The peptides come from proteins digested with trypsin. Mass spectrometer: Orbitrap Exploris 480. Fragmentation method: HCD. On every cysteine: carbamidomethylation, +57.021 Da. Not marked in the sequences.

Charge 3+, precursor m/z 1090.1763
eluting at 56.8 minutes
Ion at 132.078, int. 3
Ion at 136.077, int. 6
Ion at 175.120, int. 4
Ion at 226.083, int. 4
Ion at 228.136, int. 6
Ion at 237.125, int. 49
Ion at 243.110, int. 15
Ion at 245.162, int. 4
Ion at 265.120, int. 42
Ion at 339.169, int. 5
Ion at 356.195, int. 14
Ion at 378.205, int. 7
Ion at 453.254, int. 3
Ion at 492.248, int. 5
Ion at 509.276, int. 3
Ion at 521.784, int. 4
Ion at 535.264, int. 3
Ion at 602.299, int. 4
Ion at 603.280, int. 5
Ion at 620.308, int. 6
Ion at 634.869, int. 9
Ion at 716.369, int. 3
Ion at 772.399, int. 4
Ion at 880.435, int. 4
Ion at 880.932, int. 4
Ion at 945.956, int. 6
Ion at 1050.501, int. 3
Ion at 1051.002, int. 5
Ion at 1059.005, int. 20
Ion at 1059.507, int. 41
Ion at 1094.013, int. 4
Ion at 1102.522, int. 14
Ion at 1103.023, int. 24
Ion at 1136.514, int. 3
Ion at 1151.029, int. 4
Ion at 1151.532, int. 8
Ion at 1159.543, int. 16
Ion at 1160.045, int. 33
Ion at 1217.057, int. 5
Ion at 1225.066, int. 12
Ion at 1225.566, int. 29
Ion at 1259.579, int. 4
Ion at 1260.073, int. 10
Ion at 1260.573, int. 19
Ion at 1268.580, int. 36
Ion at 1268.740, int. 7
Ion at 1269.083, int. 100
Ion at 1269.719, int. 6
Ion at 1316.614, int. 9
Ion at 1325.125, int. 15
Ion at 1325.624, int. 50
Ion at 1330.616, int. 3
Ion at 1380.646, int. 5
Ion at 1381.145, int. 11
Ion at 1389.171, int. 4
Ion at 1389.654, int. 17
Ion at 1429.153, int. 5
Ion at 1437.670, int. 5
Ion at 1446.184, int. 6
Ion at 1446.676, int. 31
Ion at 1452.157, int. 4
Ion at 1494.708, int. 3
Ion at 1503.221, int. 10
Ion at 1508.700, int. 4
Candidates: {"TYINQLSMNSPEMSECDILHTLRWSSR": "99%"}
Mods: only the fixed ones | Chemical formula: C138H218N40O46S3 | Calculated mass: 3267.5111 Da | Backbone bonds with an ion: 17 of 26 | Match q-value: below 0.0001 | Neutral mass: 3267.507 Da
Peak identities:
1269.083,y21²⁺ isotope
237.125,a2
265.120,b2
1059.507,y17²⁺ isotope
1268.580,y21²⁺
1160.045,y19²⁺ isotope
1225.566,y20²⁺ isotope
1103.023,y18²⁺ isotope
1059.005,y17²⁺
1260.573,y21-NH3²⁺ isotope
1159.543,y19²⁺
243.110,int(NQ)
1325.125,y22²⁺
1102.522,y18²⁺
356.195,int(INQ)
1225.066,y20²⁺
1381.145,y23-NH3²⁺ isotope
1260.073,y21-NH3²⁺
634.869,y10²⁺
1316.614,y22-NH3²⁺
1151.532,y19-NH3²⁺ isotope
378.205,b3
1268.740,y10
1446.184,y24²⁺
136.077,immonium Y
228.136,int(IN)
620.308,b5
945.956,y15²⁺
1437.670,y24-NH3²⁺
1380.646,y23-NH3²⁺
1051.002,y17-NH3²⁺ isotope
603.280,b5-NH3
492.248,b4
880.932,y14²⁺ isotope
1151.029,y19-NH3²⁺
772.399,y12²⁺
1094.013,y18-NH3²⁺
521.784,y8²⁺
1259.579,y21-H2O²⁺
175.120,y1
602.299,b5-H2O
880.435,y14²⁺
453.254,y7²⁺
535.264,y4
716.369,b6-NH3
1050.501,y17-NH3²⁺